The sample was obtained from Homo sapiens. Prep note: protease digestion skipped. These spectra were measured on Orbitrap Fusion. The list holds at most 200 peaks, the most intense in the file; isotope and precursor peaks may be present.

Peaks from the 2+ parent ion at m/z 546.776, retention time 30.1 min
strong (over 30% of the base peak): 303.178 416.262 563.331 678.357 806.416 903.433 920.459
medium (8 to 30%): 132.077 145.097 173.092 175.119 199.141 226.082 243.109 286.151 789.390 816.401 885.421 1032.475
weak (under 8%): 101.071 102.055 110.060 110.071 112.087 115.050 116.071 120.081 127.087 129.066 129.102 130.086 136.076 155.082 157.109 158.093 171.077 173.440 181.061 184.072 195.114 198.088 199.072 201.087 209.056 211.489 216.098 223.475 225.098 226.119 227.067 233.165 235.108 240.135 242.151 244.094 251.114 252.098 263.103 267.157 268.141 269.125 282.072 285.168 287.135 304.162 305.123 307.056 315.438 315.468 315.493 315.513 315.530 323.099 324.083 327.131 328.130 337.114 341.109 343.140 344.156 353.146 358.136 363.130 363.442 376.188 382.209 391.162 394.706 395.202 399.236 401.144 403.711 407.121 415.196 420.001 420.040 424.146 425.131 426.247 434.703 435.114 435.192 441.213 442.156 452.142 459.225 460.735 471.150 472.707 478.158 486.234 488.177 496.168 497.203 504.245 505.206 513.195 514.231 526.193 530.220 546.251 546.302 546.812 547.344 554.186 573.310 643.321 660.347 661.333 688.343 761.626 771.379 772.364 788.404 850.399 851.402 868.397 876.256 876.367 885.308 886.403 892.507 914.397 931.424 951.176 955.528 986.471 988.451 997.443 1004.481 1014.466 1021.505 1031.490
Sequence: ATNQDFIQR [0.99]
Modifications: none | Theoretical neutral mass: 1091.5360 Da | Intensity explained: 72% | Organism: Homo sapiens | Neutral mass: 1091.537 Da | Residues the ladder does not order: none
Assigned peaks:
y5+	678.357
y4+	563.331
y7+	920.459
y6+	806.416
y3+	416.262
y2+	303.178
y7-NH3+	903.433
y6-NH3+	789.390
y1+	175.119
a2+	145.097
y2-NH3+	286.151
b2+	173.092
int(NQ)	243.109
y6-H2O++	394.706
b3-H2O+	269.125
int(NQD)	358.136
imm(F)	120.081
b2-H2O+	155.082
y6-H2O+	788.404
y5-NH3+	661.333
int(TN)	216.098
y3-NH3+	399.236
y8+	1021.505
y8-NH3+	1004.481
int(NQDF)	505.206
int(TN-H2O)	198.088
imm(Q)	101.071
y5-H2O+	660.347
int(IQ)	242.151
int(QD)	244.094
b3+	287.135
y2-H2O+	285.168
int(QDF)	391.162
int(DF)	263.103
int(DF-CO)	235.108
b5+	530.220
y1-NH3+	158.093
int(DFI)	376.188
y7++	460.735
b5-NH3+	513.195
b7-H2O+	772.364
b4+	415.196
int(TNQ)	344.156
int(QDFI)	504.245
imm(R-NH3)	112.087
y6-NH3++	395.202
y1-H2O+	157.109
y6++	403.711